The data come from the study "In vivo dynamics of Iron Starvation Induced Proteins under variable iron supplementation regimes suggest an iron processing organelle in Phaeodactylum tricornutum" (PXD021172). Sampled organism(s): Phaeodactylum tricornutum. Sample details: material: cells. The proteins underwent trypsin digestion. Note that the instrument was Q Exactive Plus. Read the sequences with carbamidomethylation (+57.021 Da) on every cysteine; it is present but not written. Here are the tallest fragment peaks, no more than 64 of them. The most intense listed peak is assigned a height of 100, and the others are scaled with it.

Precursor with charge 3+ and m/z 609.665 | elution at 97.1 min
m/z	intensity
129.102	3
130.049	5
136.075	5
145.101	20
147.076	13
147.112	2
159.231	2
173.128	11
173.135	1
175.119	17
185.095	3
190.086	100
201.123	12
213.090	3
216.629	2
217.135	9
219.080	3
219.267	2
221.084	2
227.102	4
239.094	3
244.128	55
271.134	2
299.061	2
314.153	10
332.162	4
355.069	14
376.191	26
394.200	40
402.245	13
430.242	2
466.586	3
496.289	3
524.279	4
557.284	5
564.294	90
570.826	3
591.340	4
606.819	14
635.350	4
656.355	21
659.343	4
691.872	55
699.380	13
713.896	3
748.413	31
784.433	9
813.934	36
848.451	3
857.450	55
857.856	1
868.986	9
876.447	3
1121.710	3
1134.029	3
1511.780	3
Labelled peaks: Y immonium 136.075; a(2) 173.128; y(1) 175.119; b(2) 201.123; b(3)-H2O 314.153; b(3) 332.162; y(4) 402.245; y(10)^2 557.284; y(11)^2 606.819; y(12)^2 656.355; y(13)^2 691.872; y(14)^2 748.413; y(15)^2 813.934; y(16)-H2O^2 848.451; y(16)^2 857.450; y(8)-NH3 876.447
Proposed peptides: {"ISMLAVVGYLVQEAGVR with a sodium ion in place of a proton (+21.982 Da) (unlocalised)": "90%"}
Observed mass: 1825.973 Da